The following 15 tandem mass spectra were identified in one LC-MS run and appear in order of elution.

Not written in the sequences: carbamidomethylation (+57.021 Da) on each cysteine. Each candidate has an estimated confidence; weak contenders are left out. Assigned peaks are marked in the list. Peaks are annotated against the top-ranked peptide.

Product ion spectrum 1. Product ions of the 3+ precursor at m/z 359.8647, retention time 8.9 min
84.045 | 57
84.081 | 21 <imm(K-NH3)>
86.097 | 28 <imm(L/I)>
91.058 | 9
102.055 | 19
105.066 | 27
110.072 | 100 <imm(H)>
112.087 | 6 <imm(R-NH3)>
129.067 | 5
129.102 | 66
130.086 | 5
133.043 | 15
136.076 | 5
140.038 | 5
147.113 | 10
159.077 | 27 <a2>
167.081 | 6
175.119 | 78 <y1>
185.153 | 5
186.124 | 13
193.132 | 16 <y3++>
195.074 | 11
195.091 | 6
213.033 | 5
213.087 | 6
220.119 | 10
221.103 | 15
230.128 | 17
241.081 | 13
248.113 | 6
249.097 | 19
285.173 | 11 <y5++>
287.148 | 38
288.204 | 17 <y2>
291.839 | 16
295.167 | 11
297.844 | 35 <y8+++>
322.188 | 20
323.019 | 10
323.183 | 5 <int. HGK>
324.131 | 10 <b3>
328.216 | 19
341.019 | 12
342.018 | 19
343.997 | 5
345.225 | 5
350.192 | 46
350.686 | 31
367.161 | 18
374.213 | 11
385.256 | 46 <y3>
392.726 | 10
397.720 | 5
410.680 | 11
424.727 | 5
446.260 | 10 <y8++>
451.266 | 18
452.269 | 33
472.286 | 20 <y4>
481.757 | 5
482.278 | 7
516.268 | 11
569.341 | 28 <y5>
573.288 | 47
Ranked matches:
- DAHGKPSPLR, probability 99%
Molecular formula: C46H76N16O14
Observed mass: 1076.572 Da

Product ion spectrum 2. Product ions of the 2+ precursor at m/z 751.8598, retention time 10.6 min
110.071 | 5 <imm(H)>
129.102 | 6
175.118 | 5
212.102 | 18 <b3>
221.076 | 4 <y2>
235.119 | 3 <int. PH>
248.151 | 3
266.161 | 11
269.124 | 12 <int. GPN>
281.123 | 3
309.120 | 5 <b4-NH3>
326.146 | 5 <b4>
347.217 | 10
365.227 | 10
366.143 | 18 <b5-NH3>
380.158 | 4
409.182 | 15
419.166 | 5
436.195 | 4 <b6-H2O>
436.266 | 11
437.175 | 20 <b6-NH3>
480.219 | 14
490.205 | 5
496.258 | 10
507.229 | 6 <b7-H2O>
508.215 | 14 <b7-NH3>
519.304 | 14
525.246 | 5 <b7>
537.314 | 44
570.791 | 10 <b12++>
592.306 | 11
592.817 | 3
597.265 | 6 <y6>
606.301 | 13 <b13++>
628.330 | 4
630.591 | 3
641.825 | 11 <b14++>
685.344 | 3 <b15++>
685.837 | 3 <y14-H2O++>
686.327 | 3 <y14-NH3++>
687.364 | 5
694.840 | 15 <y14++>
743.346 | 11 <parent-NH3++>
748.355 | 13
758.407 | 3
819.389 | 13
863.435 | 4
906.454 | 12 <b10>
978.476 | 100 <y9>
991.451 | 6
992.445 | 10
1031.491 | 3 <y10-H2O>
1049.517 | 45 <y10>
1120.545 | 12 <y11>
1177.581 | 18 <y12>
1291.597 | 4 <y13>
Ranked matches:
- GGPNGAAPQRPHAASD, probability 99%
Molecular formula: C61H95N23O22
Observed mass: 1501.705 Da

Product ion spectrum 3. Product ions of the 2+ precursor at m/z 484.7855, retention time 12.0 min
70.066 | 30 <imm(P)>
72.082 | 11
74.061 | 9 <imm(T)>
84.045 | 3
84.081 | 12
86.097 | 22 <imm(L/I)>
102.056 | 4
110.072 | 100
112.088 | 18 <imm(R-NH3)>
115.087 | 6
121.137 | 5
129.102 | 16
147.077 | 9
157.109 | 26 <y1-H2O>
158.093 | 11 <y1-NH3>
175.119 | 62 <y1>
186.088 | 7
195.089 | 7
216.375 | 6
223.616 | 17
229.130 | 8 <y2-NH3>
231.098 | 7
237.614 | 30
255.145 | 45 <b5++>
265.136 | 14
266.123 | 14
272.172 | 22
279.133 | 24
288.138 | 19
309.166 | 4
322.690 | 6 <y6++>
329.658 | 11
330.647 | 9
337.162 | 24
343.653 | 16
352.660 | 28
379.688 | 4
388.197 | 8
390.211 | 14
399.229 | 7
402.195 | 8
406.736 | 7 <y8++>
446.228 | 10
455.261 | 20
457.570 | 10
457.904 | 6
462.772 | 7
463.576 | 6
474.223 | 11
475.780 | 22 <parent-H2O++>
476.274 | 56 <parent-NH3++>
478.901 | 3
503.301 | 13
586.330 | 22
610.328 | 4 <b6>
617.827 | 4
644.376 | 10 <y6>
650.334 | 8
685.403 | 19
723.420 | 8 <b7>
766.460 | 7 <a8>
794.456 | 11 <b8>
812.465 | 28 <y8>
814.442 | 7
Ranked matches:
- RPAPSTLAR, probability 98%
Molecular formula: C41H73N15O12
Observed mass: 967.556 Da

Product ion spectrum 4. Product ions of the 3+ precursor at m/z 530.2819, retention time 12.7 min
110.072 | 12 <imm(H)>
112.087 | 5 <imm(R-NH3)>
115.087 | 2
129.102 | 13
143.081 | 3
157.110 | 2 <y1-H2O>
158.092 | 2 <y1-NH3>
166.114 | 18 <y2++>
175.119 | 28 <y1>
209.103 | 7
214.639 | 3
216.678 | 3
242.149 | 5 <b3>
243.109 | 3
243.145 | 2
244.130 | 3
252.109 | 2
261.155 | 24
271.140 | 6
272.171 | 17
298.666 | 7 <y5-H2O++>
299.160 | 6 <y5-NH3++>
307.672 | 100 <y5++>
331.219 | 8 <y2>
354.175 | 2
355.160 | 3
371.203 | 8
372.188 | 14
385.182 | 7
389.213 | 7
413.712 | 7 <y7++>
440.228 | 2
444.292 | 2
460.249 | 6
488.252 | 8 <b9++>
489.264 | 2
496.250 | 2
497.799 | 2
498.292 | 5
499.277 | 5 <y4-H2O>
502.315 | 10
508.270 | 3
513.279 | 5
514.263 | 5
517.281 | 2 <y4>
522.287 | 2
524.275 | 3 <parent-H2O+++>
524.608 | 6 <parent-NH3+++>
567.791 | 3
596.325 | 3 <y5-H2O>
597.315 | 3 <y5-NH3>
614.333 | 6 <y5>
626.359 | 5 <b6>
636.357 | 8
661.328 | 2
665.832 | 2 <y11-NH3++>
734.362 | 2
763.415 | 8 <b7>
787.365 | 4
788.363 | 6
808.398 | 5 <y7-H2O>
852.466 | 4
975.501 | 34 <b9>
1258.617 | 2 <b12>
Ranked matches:
- AGLVERHPDPADRR, probability 99%
Molecular formula: C66H109N25O21
Observed mass: 1587.824 Da

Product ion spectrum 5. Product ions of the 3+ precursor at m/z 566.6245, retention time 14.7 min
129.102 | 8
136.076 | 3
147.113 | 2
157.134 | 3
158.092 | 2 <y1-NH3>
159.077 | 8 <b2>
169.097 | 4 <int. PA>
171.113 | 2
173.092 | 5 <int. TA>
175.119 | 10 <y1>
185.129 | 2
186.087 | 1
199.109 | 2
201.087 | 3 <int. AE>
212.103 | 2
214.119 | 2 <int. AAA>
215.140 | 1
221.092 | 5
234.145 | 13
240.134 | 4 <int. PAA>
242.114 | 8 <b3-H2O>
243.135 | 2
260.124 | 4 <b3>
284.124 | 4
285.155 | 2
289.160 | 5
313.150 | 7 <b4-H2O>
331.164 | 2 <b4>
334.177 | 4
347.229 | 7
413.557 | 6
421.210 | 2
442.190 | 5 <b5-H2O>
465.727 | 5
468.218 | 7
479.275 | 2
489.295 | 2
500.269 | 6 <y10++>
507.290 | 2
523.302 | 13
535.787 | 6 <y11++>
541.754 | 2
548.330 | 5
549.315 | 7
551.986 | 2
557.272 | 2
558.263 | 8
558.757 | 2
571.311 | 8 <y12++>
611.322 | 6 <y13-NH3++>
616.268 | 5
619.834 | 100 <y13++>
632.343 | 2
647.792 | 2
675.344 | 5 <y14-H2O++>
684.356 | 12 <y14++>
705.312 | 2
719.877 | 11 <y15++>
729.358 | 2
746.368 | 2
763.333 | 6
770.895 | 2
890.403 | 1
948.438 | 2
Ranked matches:
- TGTAEPAAAGTTGPRPSR, probability 90%
Molecular formula: C69H116N24O26
Observed mass: 1696.852 Da

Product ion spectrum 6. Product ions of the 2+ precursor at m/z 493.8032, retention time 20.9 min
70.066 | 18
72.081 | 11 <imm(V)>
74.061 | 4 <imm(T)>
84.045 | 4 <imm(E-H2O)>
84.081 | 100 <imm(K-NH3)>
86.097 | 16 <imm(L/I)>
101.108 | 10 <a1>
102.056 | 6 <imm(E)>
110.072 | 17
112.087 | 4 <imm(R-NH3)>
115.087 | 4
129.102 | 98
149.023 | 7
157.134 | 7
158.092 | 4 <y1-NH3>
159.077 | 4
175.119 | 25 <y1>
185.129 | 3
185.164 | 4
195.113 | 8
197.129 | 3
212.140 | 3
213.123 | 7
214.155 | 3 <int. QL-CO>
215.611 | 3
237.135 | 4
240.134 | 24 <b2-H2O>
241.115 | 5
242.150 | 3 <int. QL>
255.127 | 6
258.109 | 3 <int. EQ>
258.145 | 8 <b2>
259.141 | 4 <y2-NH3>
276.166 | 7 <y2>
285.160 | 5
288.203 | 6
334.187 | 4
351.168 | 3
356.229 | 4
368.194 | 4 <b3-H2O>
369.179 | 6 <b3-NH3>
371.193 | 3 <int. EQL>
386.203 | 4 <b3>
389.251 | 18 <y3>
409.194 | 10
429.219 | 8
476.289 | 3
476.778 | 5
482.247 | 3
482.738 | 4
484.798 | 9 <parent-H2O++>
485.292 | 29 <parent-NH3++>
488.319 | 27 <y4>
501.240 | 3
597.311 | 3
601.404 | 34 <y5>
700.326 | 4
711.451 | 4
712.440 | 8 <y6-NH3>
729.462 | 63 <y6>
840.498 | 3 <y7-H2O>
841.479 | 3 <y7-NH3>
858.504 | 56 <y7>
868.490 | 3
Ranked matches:
- KEQLVLTR, probability 99%
Molecular formula: C43H79N13O13
Observed mass: 985.592 Da

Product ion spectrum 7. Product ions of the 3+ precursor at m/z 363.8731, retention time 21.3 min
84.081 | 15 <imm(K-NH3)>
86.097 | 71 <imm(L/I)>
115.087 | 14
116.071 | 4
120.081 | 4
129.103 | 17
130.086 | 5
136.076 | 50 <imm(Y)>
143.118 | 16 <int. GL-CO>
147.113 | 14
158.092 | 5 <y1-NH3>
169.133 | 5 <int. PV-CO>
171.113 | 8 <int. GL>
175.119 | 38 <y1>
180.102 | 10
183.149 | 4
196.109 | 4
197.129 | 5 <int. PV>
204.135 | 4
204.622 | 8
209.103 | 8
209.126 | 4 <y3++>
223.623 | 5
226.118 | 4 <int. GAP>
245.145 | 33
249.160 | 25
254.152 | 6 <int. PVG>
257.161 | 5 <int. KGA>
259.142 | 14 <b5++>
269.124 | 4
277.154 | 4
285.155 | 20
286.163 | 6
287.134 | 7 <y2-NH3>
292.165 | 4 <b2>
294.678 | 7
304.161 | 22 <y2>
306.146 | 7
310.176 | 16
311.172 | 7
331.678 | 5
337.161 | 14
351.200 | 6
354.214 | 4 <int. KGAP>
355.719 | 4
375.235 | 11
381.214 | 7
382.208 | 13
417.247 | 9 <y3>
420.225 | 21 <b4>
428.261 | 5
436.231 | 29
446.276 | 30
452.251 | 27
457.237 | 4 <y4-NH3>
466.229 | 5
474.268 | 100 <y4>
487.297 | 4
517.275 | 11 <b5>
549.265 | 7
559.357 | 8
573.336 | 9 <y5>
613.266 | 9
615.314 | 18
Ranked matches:
- YKGAPVGLER, probability 99%
Molecular formula: C49H80N14O14
Observed mass: 1088.597 Da

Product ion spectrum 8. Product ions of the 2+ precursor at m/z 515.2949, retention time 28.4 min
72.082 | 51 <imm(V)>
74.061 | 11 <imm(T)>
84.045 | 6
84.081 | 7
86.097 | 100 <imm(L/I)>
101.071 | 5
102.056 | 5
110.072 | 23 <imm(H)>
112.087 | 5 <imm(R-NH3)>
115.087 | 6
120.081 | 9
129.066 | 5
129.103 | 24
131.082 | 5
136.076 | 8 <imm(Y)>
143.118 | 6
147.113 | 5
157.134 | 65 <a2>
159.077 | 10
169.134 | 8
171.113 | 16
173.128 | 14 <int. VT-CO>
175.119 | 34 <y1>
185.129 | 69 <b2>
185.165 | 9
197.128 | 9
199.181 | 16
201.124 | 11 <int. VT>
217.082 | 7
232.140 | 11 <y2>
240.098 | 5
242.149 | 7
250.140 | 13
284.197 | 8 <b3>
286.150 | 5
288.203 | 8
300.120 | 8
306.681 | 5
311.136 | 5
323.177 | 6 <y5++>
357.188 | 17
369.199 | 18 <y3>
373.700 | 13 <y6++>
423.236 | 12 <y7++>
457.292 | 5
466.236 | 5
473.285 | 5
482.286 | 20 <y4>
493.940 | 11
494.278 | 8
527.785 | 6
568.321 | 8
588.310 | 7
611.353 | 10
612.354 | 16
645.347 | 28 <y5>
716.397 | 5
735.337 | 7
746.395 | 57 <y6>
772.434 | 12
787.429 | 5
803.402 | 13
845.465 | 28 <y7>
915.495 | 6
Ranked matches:
- ALVTYLHGR, probability 99%
Molecular formula: C47H76N14O12
Observed mass: 1028.575 Da
Likely co-fragmented peptide: IGAADAQALAK, charge 2, m/z 514.79; its peaks: 147.113 [y1] | 171.113 [b2] | 242.149 [b3] | 716.397 [y7] | 787.429 [y8] | 915.495 [y10]

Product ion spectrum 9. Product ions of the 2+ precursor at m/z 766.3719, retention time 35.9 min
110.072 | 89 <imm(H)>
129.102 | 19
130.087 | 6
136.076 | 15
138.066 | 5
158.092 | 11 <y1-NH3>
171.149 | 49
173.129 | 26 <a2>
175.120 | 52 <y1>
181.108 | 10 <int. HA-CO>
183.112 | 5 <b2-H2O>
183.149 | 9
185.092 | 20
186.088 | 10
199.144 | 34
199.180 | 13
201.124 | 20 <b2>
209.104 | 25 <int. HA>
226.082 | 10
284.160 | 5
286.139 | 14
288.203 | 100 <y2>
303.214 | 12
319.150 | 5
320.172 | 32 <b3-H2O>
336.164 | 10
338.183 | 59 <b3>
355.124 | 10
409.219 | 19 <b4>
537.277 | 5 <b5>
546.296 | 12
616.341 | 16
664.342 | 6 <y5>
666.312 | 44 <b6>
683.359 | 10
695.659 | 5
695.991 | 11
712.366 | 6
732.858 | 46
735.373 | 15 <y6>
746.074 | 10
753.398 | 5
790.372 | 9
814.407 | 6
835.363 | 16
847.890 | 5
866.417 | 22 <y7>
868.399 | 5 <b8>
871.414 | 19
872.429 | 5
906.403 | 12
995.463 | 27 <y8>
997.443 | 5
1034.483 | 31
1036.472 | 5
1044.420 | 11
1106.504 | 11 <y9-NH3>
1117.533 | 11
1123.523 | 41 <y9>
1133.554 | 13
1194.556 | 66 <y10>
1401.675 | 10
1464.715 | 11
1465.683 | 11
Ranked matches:
- SLHAQEMAFNDIR, probability 99%
Molecular formula: C65H102N20O21S
Observed mass: 1530.729 Da

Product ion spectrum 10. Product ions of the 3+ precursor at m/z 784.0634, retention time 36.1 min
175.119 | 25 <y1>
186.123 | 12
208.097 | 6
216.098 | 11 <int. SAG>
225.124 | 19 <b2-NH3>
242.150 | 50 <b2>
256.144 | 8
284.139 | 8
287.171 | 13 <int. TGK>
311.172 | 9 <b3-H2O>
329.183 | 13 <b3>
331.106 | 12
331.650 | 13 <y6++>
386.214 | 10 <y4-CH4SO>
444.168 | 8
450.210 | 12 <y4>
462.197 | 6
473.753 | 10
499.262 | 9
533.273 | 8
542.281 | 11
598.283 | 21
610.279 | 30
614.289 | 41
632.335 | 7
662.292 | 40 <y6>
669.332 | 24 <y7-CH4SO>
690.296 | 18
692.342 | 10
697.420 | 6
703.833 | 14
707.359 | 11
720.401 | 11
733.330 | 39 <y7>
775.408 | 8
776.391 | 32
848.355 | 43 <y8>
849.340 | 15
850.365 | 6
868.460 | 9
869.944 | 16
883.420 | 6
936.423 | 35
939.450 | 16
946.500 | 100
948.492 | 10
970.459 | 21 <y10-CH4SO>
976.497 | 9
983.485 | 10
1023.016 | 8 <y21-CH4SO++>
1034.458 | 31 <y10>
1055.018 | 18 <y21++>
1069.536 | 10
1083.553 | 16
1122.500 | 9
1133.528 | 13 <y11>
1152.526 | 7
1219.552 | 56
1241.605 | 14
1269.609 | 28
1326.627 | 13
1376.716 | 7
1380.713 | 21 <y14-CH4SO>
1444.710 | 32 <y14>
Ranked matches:
- LQSAGYTGKPTIVSVDAPDM(ox)AGR, probability 90%
Molecular formula: C100H164N28O35S
Observed mass: 2349.168 Da

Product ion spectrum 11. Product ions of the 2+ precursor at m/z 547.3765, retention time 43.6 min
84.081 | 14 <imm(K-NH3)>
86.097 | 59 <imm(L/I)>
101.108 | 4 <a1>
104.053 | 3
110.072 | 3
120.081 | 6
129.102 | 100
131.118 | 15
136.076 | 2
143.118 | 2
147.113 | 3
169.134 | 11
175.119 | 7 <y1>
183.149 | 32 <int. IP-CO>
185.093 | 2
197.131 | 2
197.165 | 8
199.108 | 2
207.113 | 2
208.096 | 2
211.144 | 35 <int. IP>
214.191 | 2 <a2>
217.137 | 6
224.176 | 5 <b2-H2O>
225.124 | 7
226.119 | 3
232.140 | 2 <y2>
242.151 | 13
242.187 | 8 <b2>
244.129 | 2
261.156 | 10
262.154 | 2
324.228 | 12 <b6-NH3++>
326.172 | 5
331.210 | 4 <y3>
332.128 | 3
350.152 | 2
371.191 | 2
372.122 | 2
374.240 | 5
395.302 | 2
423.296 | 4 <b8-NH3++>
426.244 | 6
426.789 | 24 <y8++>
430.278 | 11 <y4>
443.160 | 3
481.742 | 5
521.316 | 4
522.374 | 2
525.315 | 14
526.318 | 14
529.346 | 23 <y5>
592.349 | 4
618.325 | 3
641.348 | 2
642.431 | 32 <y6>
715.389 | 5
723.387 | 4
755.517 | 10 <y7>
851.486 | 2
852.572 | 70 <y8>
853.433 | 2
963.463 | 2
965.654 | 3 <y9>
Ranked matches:
- KIPLIVVVGR, probability 99%
Molecular formula: C52H96N14O11
Observed mass: 1092.738 Da

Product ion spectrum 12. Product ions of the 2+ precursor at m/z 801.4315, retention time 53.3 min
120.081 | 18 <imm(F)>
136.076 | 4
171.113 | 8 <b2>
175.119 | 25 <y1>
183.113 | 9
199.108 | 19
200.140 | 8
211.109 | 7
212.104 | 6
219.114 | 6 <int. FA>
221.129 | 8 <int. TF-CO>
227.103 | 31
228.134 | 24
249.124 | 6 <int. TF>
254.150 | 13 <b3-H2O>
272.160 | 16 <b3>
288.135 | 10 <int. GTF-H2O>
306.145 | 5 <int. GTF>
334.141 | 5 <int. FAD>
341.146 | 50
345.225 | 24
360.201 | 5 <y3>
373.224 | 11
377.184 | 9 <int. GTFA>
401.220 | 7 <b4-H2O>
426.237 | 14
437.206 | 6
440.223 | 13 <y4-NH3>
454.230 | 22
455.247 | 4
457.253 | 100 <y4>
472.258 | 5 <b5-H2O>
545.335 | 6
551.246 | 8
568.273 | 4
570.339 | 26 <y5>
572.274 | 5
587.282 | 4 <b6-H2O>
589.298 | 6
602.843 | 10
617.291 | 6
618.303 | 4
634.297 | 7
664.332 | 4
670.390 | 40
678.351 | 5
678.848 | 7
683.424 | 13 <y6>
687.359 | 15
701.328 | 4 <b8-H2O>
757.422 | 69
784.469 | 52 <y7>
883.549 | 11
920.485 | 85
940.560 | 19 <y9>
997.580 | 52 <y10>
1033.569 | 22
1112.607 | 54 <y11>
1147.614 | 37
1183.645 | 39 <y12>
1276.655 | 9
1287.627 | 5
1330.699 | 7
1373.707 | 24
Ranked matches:
- LGTFADGGVTLLPGQR, probability 90%
Molecular formula: C71H116N20O22
Observed mass: 1600.848 Da
Likely co-fragmented peptide: INPENLYSPLDAVR, charge 2, m/z 800.92; its peaks: 228.134 [b2] | 345.225 [y3] | 454.230 [b4] | 568.273 [b5] | 670.390 [y6] | 757.422 [y7] | 920.485 [y8] | 1033.569 [y9] | 1147.614 [y10] | 1276.655 [y11] | 1373.707 [y12]

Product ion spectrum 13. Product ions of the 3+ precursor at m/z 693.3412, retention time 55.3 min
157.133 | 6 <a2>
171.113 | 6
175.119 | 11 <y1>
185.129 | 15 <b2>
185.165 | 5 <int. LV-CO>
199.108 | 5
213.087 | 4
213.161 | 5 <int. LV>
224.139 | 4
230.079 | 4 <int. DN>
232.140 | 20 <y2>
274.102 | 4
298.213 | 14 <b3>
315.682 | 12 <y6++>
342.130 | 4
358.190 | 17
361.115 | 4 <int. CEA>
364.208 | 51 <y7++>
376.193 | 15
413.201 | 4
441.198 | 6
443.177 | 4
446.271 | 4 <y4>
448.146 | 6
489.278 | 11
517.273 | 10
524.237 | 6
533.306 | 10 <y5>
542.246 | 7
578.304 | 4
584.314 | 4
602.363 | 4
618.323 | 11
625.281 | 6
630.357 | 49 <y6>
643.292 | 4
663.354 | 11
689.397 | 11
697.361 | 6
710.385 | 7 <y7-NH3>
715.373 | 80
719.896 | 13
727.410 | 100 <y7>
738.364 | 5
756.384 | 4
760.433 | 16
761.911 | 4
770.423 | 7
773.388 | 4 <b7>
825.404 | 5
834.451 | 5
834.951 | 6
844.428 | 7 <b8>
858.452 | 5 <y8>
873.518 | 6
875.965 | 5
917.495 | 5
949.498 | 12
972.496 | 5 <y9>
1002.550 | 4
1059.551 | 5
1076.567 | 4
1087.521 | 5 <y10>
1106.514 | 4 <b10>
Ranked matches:
- IALVSCEAFDNMPPSLTGR, probability 99%
Molecular formula: C89H144N24O29S2
Observed mass: 2077.002 Da

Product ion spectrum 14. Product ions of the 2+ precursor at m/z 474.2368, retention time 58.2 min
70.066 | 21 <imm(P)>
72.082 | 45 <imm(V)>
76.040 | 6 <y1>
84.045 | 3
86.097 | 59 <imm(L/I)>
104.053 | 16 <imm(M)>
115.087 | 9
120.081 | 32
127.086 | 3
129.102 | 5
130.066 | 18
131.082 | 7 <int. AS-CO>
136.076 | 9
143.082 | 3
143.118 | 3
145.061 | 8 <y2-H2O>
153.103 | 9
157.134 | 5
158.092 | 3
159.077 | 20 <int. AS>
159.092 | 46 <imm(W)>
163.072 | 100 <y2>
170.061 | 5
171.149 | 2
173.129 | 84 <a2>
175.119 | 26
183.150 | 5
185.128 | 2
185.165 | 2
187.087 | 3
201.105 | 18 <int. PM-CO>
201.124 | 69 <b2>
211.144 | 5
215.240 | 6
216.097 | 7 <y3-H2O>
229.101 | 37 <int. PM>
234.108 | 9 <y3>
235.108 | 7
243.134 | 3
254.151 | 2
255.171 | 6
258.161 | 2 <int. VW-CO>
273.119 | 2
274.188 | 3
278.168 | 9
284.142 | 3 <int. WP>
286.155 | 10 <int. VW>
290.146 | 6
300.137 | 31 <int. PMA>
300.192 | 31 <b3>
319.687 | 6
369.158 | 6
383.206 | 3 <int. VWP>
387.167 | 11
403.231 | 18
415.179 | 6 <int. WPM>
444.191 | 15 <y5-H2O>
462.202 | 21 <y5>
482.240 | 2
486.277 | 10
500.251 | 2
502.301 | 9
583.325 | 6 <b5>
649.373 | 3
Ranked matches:
- SLVWPMASG, probability 99%
Molecular formula: C43H66N10O12S
Observed mass: 946.459 Da

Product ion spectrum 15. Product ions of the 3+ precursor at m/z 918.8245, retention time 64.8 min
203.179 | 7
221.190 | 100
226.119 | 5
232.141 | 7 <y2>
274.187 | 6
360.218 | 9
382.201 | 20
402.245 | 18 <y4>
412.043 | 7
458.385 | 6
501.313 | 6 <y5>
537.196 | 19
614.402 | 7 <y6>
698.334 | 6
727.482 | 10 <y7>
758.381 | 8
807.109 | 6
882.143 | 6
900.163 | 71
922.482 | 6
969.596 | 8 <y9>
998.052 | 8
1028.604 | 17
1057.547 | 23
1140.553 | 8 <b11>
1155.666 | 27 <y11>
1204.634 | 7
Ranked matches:
- TTDHGVTVSLESGTTIDAELLLVAVGR, probability 90%
Molecular formula: C118H200N32O43
Observed mass: 2753.452 Da

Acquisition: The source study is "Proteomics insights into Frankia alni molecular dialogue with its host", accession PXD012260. In terms of species, the sample is from Frankia alni ACN14a. Conditions of this sample: strain: ACN14a. The digesting enzyme was trypsin. The instrument was Q Exactive.